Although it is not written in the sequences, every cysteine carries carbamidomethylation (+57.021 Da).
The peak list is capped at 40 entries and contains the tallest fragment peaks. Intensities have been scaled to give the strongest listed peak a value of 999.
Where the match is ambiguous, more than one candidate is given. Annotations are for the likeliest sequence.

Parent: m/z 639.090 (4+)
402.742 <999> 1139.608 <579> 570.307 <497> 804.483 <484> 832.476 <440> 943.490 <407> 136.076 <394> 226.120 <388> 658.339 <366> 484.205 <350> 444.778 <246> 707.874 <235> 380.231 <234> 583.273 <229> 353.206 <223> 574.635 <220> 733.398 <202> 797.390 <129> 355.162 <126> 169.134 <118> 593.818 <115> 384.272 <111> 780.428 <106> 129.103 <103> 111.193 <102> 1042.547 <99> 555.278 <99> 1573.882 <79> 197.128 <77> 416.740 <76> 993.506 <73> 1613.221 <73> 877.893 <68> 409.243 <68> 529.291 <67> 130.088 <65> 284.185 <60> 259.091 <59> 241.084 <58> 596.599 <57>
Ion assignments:
* 409.243 = y3 +YVK
* 780.428 = y6 +ENK
* 943.490 = y7 +Y
* 1042.547 = y8 +V
* 1139.608 = y9 +P
* 570.307 = y9^2+
* 574.635 = y14^3+
* 384.272 = b3 +RVK
* 733.398 = b6 +EGY
* 832.476 = b7 +V
* 416.740 = b7^2+
* 529.291 = b9^2+ +PQ
* 593.818 = b10^2+ +E
* 658.339 = b11^2+ +E
* 707.874 = b12^2+ +V
* 129.103 = y1-18
* 130.088 = y1-17
* 169.134 = int VP-28
* 197.128 = int VP
* 226.120 = int PQ
* 241.084 = int EE-18
* 259.091 = int EE
* 355.162 = int PQE
* 484.205 = int PQEE
* 583.273 = int PQEEV
* 136.076 = imm. Y
ID: RVKEGYVPQEEVPVYENKYVK [0.99]
Calculated monoisotopic mass: 2552.3275 Da; Cleavages seen: 11 of 20; Protein: Partner of Y14 and mago (PYM1, Q9BRP8); Order taken from the database: R1-K3, E4-Y6, P8-Q9, E16-K18, Y19-K21

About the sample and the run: Origin (species): Homo sapiens. Proteolysis was carried out with trypsin. MS2 fragmentation method: HCD.